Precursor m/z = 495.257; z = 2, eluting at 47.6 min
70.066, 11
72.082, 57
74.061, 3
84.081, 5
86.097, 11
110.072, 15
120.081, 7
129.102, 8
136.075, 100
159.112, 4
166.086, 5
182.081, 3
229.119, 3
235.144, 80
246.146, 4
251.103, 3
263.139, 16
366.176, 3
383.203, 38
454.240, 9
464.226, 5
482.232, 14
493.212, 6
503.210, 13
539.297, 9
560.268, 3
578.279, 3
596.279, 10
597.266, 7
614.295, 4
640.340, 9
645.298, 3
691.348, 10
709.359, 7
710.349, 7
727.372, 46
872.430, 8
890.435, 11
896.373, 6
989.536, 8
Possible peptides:
* VYSTGVHNI	near certain
PTMs: none
Intensity explained: 75%
From protein: Coiled-coil and C2 domain-containing protein 2A (CC2D2A, Q9P2K1)
Location: 1578-1586
Neutral mass: 988.499 Da
Ion assignments: 136.075 is imm Y; 235.144 is a2; 72.082 is imm V; 727.372 is y7; 383.203 is y3; 263.139 is b2; 110.072 is imm H; 890.435 is y8; 86.097 is imm L/I; 640.340 is y6; 539.297 is y5; 872.430 is y8-H2O; 710.349 is y7-NH3; 709.359 is y7-H2O; 246.146 is y2; 74.061 is imm T; 366.176 is y3-NH3; 251.103 is int(YS); 229.119 is y2-NH3

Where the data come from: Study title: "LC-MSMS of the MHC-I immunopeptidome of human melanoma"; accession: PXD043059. Sample from Homo sapiens. The workflow contained no protease digestion step. Spectra from orbitrap.